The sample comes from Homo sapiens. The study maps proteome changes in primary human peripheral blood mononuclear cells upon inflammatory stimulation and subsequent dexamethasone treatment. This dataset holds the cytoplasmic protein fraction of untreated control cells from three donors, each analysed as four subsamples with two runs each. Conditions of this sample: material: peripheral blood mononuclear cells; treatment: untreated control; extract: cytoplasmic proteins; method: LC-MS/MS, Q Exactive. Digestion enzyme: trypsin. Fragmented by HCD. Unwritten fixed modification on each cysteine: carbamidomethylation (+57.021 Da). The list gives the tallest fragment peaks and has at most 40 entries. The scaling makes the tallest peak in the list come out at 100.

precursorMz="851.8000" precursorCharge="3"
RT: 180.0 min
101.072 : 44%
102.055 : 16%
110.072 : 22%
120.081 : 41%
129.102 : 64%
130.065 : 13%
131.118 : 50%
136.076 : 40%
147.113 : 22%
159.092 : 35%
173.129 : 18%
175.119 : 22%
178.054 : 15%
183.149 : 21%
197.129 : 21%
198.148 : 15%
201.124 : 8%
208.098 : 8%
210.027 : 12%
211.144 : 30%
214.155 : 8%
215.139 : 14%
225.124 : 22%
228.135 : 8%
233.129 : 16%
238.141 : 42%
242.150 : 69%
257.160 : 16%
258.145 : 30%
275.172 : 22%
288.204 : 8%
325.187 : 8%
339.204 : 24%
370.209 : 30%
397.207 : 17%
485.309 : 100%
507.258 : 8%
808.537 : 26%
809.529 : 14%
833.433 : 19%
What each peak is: [(147.113, "y1 +K"), (275.172, "y2 +Q"), (485.309, "y4 +PL"), (808.537, "y7 +PLI"), (242.150, "b2 +LQ"), (370.209, "b3 +Q"), (129.102, "y1-H2O"), (257.160, "y2-H2O"), (258.145, "y2-NH3"), (225.124, "b2-NH3"), (214.155, "a2"), (339.204, "internal PLQ"), (101.072, "immonium Q"), (159.092, "immonium W")]
Hits:
1. LQQLTAMWLSDNQSKPLIPLQK with an M+1 precursor: 70%
2. LQQLTAMWLSDN[Deamidated]QSKPLIPLQK: 10%
3. LQQLTAMWLSDNQ[Deamidated]SKPLIPLQK: 5%
Protein: Erbin (ERBIN, Q96RT1) | Organism: Homo sapiens | Neutral mass: 2552.378 Da (M+1 peak)